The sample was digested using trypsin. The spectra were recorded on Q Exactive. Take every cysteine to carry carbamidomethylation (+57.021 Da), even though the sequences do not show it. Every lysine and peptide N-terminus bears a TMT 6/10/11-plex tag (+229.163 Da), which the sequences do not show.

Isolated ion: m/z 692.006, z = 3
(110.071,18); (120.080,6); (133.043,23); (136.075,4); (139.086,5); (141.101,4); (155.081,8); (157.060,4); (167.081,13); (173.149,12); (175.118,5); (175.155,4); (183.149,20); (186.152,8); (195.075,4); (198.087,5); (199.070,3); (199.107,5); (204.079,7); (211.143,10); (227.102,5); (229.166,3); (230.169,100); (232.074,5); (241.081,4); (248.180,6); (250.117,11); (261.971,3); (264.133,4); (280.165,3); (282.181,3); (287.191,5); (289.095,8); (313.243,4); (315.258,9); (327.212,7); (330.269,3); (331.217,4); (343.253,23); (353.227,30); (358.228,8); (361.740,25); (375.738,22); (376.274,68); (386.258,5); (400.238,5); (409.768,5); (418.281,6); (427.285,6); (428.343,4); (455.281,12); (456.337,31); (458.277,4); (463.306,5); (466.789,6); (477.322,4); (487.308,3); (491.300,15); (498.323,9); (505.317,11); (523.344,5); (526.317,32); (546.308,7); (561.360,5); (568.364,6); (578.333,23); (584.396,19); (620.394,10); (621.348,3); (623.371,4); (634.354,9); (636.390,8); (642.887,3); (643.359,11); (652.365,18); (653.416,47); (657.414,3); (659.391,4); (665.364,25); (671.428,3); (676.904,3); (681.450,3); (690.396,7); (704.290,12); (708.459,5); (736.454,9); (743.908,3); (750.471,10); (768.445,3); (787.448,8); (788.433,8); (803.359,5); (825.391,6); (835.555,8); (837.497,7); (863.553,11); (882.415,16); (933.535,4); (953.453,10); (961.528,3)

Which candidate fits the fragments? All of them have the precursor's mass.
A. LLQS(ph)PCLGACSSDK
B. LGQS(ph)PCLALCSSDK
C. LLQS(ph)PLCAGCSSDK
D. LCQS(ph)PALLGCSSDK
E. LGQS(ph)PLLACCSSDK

C, that is, LLQS(ph)PLCAGCSSDK.

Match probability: 0.99
Explained peaks: 230.169: tag ion, 376.274: y(1), 653.416: b(4)-H3PO4, 456.337: b(2), 665.364: y(4), 133.043: imm. C(cam), 578.333: y(3), 343.253: b(1), 584.396: b(3), 882.415: y(6), 491.300: y(2), 863.553: b(6)-H3PO4, 750.471: b(5)-H3PO4, 953.453: y(7), 315.258: a(1), 289.095: internal CAG, 825.391: y(5), 428.343: a(2), 933.535: a(6), 961.528: b(6)